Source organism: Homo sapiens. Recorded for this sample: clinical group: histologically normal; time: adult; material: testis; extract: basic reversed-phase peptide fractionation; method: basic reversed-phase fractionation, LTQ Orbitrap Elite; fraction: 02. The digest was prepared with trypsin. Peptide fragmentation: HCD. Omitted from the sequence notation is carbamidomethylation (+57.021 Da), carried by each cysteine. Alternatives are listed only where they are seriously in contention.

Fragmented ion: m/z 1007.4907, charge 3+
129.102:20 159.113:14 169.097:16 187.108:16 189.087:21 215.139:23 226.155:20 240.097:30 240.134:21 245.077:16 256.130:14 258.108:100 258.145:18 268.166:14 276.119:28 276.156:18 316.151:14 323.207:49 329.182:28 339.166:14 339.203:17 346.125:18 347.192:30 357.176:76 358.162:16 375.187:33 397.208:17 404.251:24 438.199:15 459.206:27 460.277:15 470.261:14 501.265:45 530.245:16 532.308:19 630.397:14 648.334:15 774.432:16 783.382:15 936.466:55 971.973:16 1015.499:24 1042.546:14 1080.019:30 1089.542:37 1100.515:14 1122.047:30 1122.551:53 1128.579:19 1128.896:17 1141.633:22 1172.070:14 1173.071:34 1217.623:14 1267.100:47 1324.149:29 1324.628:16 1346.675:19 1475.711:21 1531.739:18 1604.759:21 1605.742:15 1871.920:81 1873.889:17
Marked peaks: y1-H2O (129.102), internal-SV-CO (159.113), internal-AP (169.097), internal-SV (187.108), b2 (189.087), internal-APA (240.134), internal-SAP (256.130), b3-H2O (258.108), y2-H2O (258.145), internal-PAV (268.166), b3 (276.119), y2 (276.156), internal-SVE (316.151), internal-APAV (339.203), a4 (347.192), b4-H2O (357.176), internal-VEE (358.162), b4 (375.187), internal-PAVE (397.208), y3 (404.251), b5-H2O (470.261), y4 (532.308), y6 (774.432), y16^2 (936.466), y17^2 (971.973), y18^2 (1015.499), y19^2 (1080.019), y9 (1089.542), y21^2 (1173.071), y10 (1217.623), y23^2 (1267.100), y11 (1346.675), y12 (1475.711), y13 (1604.759), y16 (1871.920)
Leading candidate: TSSVLGMSVESAPAVEEEKGEELEQKEK, probability 99%
Elemental formula: C126H210N32O51S; Theoretical neutral mass: 3019.4543 Da; Intensity explained: 60%; Bonds covered: 18 of 27; Species: Homo sapiens; Order taken from the database: T1-S2, G6-M7, S8-V9, P13-V15, G20-E22, L23-E24, E27-K28